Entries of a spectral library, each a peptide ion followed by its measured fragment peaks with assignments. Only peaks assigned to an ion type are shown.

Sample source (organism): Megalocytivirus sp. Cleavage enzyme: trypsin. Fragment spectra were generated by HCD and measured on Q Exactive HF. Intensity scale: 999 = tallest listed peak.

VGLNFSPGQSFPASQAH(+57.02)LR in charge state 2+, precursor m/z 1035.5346
120.081 61 immonium F
129.102 74 a2
175.119 173 y1
228.133 83 internal LN
234.123 61 internal NF-28
262.119 125 internal NF
270.181 70 b3
283.140 168 internal PGQ
285.156 129 internal GLN
288.203 132 y2
331.141 45 internal NFS-18
349.151 71 internal NFS
367.195 46 b4-17
370.174 82 internal SPGQ
384.227 99 b4
432.223 70 internal GLNF
482.282 141 y3
503.295 47 a5
531.294 64 b5
553.323 115 y4
600.316 117 b6-18
601.304 93 b6-17
618.324 69 b6
681.376 72 y5
726.873 222 y13^2
768.419 84 y6
770.388 63 y14^2
839.437 48 y7
919.471 70 y8-17
936.502 805 y8
1026.527 49 parent-18^2
1083.576 189 y9
1170.603 286 y10
1298.651 62 y11
1355.690 137 y12
1435.716 94 y13-17
1452.737 999 y13
1522.737 48 y14-17
1539.763 253 y14
1686.820 44 y15
1687.819 58 y15 isotope
Reliability: 90%